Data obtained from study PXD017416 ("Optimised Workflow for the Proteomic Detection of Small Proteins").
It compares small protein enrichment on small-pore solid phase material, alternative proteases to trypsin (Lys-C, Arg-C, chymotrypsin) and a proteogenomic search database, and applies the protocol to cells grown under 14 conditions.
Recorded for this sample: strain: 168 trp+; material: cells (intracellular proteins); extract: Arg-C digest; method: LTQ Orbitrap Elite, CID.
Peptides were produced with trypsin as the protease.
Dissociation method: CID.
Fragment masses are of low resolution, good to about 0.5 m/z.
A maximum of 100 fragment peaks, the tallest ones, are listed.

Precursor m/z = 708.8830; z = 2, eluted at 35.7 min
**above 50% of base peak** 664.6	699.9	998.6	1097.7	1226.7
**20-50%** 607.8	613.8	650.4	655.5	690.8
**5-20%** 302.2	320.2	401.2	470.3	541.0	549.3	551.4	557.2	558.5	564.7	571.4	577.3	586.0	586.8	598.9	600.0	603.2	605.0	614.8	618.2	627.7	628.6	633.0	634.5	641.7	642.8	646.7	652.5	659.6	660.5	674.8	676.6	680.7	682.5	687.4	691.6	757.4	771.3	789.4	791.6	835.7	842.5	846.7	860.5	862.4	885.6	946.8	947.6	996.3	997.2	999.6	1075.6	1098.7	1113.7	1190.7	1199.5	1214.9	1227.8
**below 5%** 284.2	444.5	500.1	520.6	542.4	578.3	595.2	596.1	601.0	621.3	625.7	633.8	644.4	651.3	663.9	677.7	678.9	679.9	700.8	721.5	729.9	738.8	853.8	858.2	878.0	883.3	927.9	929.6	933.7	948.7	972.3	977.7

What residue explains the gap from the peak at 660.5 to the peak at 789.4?
A residue mass of 129.0, that of glutamate (E), matches the observed gap of 128.9.

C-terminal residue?
A = alanine.

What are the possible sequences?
{"ILDQSAEKIVETA": "near certain"}

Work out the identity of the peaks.
320.2 = y3 | 660.5 = y6 | 789.4 = y7 | 860.5 = y8 | 1075.6 = y10 | 1190.7 = y11 | 470.3 = b4 | 557.2 = b5 | 757.4 = b7 | 885.6 = b8 | 998.6 = b9 | 1097.7 = b10 | 1226.7 = b11 | 664.6 = b12 2+ | 302.2 = y3-H2O | 401.2 = y4-H2O | 842.5 = y8-H2O | 929.6 = y9-H2O | 655.5 = b12-H2O 2+ | 699.9 = prec-H2O 2+ | 999.6 = b9 M+1 | 1098.7 = b10 M+1 | 1227.8 = b11 M+1

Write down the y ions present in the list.
y3, y6, y7, y8, y10 and y11.

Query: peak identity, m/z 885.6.
m/z 885.6: b8, the first 8 residues (ILDQSAEK), charge 1+.

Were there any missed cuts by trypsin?
1 missed: after K8.

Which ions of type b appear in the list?
b4, b5, b7, b8, b9, b10, b11 and b12.